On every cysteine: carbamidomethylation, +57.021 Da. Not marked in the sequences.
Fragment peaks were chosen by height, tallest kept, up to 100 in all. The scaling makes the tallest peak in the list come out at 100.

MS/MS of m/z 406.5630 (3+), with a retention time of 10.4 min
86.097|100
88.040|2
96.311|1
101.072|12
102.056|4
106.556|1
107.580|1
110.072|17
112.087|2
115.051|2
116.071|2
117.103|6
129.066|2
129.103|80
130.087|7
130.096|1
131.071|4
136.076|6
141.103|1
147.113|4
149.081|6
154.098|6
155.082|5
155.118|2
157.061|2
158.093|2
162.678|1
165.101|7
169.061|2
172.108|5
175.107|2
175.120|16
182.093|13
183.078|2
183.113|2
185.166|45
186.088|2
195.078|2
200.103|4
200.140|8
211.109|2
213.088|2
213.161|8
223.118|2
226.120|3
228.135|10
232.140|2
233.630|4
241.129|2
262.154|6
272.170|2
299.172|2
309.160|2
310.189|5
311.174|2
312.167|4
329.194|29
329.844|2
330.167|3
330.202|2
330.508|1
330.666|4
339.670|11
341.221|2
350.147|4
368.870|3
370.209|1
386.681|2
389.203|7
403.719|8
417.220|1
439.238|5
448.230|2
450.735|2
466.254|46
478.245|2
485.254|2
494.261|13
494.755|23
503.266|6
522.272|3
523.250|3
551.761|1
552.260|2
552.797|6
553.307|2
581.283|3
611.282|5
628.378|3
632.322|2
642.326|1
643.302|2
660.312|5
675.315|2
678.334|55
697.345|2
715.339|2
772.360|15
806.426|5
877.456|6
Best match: IVQAKPDHPGR
Probability correct: 99%
PTMs: none
Monoisotopic mass: 1216.6677 Da
Precursor mass error: -0.4 ppm
Intensity explained: 65%
Bonds covered: 10 of 10
Neutral mass: 1216.667 Da
Residues the ladder does not order: none
Marked peaks: 175.120 is y1, 232.140 is y2, 329.194 is y3, 165.101 is y3++, 466.254 is y4, 233.630 is y4++, 581.283 is y5, 678.334 is y6, 339.670 is y6++, 806.426 is y7, 403.719 is y7++, 877.456 is y8, 439.238 is y8++, 503.266 is y9++, 552.797 is y10++, 368.870 is y10+++, 213.161 is b2, 341.221 is b3, 158.093 is y1-NH3, 312.167 is y3-NH3, 330.666 is y6-H2O++, 494.261 is y9-H2O++, 494.755 is y9-NH3++, 185.166 is a2, 155.082 is PG internal, 172.108 is QA-CO internal, 200.103 is QA internal, 200.140 is AK internal, 213.088 is PD internal, 228.135 is VQ internal, 299.172 is VQA internal, 350.147 is PDH internal, 478.245 is KPDH internal, 86.097 is imm. L/I, 88.040 is imm. D, 101.072 is imm. Q, 110.072 is imm. H, 112.087 is imm. R-NH3

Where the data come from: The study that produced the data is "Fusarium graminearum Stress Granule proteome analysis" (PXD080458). The material is from Fusarium graminearum. The study characterises heat shock-induced stress granule-like structures in the wheat pathogen Fusarium graminearum, using purification followed by RNA-seq and proteomics. Proteins in the stress granule-enriched fraction were compared with whole-cell lysate under heat shock to find putative stress granule components, such as the mRNA export factor FgYra1. Experimental condition: extract: stress granule-enriched fraction. Proteolysis: trypsin. Instrument | Q Exactive.